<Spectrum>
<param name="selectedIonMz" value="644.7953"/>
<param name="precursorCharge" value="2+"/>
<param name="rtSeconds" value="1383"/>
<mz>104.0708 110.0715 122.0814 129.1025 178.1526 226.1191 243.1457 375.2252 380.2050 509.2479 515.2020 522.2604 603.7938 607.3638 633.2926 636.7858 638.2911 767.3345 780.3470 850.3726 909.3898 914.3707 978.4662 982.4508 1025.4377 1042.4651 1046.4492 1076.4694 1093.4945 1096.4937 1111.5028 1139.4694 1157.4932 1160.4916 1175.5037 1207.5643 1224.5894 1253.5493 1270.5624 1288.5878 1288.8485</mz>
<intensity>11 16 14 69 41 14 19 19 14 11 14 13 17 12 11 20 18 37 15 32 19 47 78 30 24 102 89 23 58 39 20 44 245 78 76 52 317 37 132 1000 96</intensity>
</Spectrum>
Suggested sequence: KNHEEEM[Oxidation]KDL
P(correct): 0.99
PTMs: oxidation on M7 | Elemental formula: C52H85N15O21S | Intensity explained: 67% | Order not shown by the fragments: none
Explained peaks: 110.07 (immonium H); 226.12 (b2-NH3); 243.15 (b2); 375.23 (y3); 380.21 (b3); 509.25 (b4); 522.26 (y4); 633.29 (y5-H2O); 638.29 (b5); 767.33 (b6); 780.35 (y6); 850.37 (b7-CH4SO); 909.39 (y7); 914.37 (b7); 978.47 (b8-CH4SO); 982.45 (y8-CH4SO); 1025.44 (b8-NH3); 1042.47 (b8); 1046.45 (y8); 1093.49 (b9-CH4SO); 1096.49 (y9-CH4SO); 1157.49 (b9); 1160.49 (y9); 1288.59 (parent)

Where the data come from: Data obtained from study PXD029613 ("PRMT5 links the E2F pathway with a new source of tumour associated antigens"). The biological source of the sample is Homo sapiens. Sample conditions: strain: HCT116; material: colon cancer cells. The peptides were measured without protease digestion. The spectra were recorded on Orbitrap Fusion Lumos.